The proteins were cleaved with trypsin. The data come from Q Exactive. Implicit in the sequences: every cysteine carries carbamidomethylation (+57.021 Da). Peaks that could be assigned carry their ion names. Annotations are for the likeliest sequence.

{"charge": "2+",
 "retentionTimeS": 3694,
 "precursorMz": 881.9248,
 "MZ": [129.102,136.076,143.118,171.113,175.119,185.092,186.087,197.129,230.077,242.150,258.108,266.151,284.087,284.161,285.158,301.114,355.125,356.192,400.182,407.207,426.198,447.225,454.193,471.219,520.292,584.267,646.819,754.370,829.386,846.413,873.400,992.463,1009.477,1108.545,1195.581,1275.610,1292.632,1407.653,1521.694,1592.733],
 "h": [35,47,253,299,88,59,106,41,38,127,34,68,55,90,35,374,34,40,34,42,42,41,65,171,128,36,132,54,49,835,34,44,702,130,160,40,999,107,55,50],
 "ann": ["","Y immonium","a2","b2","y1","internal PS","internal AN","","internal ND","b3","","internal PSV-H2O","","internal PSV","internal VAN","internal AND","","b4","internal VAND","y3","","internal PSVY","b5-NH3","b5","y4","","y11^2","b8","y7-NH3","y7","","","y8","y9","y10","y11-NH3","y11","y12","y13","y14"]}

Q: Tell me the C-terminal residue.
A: Arginine, symbol R.

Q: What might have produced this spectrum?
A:
1. AVANDPSVYPNDLTMR: near certain, 99%

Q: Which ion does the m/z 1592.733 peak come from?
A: The identity of the m/z 1592.733 peak is y14: the last 14 residues (ANDPSVYPNDLTMR), charge 1+.